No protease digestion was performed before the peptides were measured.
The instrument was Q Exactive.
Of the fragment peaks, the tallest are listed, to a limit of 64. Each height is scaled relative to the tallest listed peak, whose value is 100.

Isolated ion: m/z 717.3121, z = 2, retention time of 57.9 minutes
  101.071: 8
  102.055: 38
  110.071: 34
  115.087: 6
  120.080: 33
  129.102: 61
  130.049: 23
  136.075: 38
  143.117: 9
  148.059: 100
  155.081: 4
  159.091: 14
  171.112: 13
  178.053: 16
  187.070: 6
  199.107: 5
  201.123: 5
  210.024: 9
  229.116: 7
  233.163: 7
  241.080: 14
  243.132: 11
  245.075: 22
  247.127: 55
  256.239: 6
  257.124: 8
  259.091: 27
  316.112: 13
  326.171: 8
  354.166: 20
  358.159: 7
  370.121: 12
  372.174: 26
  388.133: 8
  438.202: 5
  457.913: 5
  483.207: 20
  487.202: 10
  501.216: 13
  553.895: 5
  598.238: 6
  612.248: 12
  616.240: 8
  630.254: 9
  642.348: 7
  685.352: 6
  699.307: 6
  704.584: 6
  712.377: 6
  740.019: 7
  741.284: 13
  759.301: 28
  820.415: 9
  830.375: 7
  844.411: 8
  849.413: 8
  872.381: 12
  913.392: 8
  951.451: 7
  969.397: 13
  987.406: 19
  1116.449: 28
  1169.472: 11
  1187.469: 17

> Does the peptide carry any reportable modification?
None.

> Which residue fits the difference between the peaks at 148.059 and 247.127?
That is a gap of 99.068, so it matches valine (V) (residue mass 99.068).

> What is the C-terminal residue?
Residue: glutamate (E).

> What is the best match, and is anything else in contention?
EELEEELDEAVE (confidence 99%)

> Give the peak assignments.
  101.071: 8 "n/a"
  102.055: 38 "a1"
  110.071: 34 "n/a"
  115.087: 6 "n/a"
  120.080: 33 "n/a"
  129.102: 61 "n/a"
  130.049: 23 "y1-H2O"
  136.075: 38 "n/a"
  143.117: 9 "internal-AV-CO"
  148.059: 100 "y1"
  155.081: 4 "n/a"
  159.091: 14 "n/a"
  171.112: 13 "internal-AV"
  178.053: 16 "n/a"
  187.070: 6 "n/a"
  199.107: 5 "n/a"
  201.123: 5 "n/a"
  210.024: 9 "n/a"
  229.116: 7 "y2-H2O"
  233.163: 7 "n/a"
  241.080: 14 "b2-H2O"
  243.132: 11 "internal-EL"
  245.075: 22 "internal-DE"
  247.127: 55 "y2"
  256.239: 6 "n/a"
  257.124: 8 "n/a"
  259.091: 27 "b2"
  316.112: 13 "internal-DEA"
  326.171: 8 "n/a"
  354.166: 20 "b3-H2O"
  358.159: 7 "internal-ELD"
  370.121: 12 "internal-EEE-H2O"
  372.174: 26 "b3"
  388.133: 8 "internal-EEE"
  438.202: 5 "n/a"
  457.913: 5 "n/a"
  483.207: 20 "b4-H2O"
  487.202: 10 "internal-EELD"
  501.216: 13 "b4"
  553.895: 5 "n/a"
  598.238: 6 "n/a"
  612.248: 12 "b5-H2O"
  616.240: 8 "n/a"
  630.254: 9 "b5"
  642.348: 7 "n/a"
  685.352: 6 "n/a"
  699.307: 6 "n/a"
  704.584: 6 "n/a"
  712.377: 6 "n/a"
  740.019: 7 "n/a"
  741.284: 13 "b6-H2O"
  759.301: 28 "b6"
  820.415: 9 "n/a"
  830.375: 7 "n/a"
  844.411: 8 "n/a"
  849.413: 8 "n/a"
  872.381: 12 "b7"
  913.392: 8 "n/a"
  951.451: 7 "n/a"
  969.397: 13 "b8-H2O"
  987.406: 19 "b8"
  1116.449: 28 "b9"
  1169.472: 11 "b10-H2O"
  1187.469: 17 "n/a"

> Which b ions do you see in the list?
b2, b3, b4, b5, b6, b7, b8 and b9.

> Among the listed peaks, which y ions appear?
y1 and y2.